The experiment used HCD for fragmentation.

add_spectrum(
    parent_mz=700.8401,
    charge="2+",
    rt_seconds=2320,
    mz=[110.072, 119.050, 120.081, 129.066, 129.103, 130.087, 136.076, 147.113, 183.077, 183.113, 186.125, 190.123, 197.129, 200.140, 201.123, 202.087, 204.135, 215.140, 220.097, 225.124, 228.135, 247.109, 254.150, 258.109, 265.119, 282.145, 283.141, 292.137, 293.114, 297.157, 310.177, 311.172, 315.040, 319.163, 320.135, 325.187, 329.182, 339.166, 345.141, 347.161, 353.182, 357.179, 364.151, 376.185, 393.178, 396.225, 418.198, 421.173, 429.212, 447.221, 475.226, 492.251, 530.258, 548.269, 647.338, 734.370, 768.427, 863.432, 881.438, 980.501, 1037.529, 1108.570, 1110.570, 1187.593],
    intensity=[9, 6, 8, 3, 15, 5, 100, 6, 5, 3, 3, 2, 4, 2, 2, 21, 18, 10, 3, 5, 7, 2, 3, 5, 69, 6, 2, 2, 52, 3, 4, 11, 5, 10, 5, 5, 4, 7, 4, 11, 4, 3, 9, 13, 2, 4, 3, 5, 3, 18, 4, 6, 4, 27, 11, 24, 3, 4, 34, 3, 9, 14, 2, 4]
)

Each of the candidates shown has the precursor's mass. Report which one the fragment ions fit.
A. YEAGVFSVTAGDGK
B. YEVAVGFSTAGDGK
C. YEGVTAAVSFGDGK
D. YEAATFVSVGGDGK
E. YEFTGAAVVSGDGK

The answer is YEAGVFSVTAGDGK, option A.

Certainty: 99%
Peak annotations: 147.113 (y1) | 204.135 (y2) | 319.163 (y3) | 376.185 (y4) | 447.221 (y5) | 548.269 (y6) | 647.338 (y7) | 734.370 (y8) | 881.438 (y9) | 980.501 (y10) | 1037.529 (y11) | 1108.570 (y12) | 293.114 (b2) | 364.151 (b3) | 421.173 (b4) | 129.103 (y1-H2O) | 130.087 (y1-NH3) | 186.125 (y2-H2O) | 429.212 (y5-H2O) | 530.258 (y6-H2O) | 863.432 (y9-H2O) | 265.119 (a2) | 393.178 (a4) | 129.066 (int AG) | 183.113 (int VT-H2O) | 201.123 (int VT) | 228.135 (int AGV) | 258.109 (int EAG) | 329.182 (int VTAG) | 345.141 (int TAGD) | 357.179 (int EAGV) | 120.081 (F immonium) | 136.076 (Y immonium)